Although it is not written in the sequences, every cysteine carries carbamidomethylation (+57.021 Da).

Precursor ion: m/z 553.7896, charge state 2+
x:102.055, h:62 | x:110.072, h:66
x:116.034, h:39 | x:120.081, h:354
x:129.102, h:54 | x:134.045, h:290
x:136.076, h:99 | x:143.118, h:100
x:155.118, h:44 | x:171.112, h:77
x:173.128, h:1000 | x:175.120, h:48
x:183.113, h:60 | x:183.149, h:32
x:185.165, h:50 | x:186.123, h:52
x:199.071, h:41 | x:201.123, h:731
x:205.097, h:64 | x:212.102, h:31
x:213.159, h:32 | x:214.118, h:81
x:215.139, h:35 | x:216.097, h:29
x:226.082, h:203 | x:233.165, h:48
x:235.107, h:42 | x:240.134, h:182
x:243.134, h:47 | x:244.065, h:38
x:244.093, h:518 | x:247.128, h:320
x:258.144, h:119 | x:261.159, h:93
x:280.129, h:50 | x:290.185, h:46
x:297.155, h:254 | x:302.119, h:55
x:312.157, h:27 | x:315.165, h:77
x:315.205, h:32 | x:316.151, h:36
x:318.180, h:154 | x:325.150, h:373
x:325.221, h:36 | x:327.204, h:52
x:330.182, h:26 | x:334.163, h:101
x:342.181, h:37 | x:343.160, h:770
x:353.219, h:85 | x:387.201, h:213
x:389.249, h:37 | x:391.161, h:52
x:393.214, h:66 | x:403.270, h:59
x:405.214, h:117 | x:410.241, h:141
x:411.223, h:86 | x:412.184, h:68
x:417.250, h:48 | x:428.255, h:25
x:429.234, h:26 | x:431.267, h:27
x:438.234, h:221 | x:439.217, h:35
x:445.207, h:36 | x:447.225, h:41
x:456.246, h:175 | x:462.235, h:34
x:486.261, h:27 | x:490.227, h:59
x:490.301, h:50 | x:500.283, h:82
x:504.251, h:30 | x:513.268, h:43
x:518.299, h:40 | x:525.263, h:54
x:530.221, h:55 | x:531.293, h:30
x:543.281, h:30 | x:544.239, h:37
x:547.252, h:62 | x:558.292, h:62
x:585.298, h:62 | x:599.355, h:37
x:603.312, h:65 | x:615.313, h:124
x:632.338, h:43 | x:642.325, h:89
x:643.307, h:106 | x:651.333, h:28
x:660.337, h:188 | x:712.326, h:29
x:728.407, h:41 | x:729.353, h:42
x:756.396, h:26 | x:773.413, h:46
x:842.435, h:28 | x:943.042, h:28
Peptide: ENVIFGISLD (0.99)
Modified residues: none | Chemical formula: C50H79N11O17 | Mass error: -0.8 ppm | Explained intensity: 71% | Bonds covered: 8 of 9 | Protein's organism: Mus musculus | Measured neutral mass: 1105.565 Da | Cleavage: one end was not made by the enzyme
Annotated peaks: 134.045 -> y1, 247.128 -> y2, 334.163 -> y3, 651.333 -> y6, 244.093 -> b2, 343.160 -> b3, 456.246 -> b4, 603.312 -> b5, 660.337 -> b6, 773.413 -> b7, 116.034 -> y1-H2O, 316.151 -> y3-H2O, 429.234 -> y4-H2O, 226.082 -> b2-H2O, 325.150 -> b3-H2O, 438.234 -> b4-H2O, 439.217 -> b4-NH3, 585.298 -> b5-H2O, 642.325 -> b6-H2O, 643.307 -> b6-NH3, 756.396 -> b7-NH3, 842.435 -> b8-H2O, 102.055 -> a1, 216.097 -> a2, 315.165 -> a3, 632.338 -> a6, 143.118 -> int. GI-CO, 171.112 -> int. GI, 173.128 -> int. IS-CO, 183.113 -> int. IS-H2O, 185.165 -> int. VI-CO, 186.123 -> int. NV-CO, 201.123 -> int. IS, 205.097 -> int. FG, 213.159 -> int. VI, 214.118 -> int. NV, 233.165 -> int. IF-CO, 240.134 -> int. GIS-H2O, 258.144 -> int. GIS, 261.159 -> int. IF, 318.180 -> int. IFG, 327.204 -> int. NVI, 405.214 -> int. FGIS, 417.250 -> int. VIFG, 431.267 -> int. IFGI, 120.081 -> Imm-F

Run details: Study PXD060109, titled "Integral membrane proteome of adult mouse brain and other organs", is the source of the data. The sample was sourced from Mus musculus. Recorded for this sample: genotype: wild type; material: kidney; extract: integral membrane fraction (carbonate-extracted); time: adult. Protein digestion was performed with trypsin.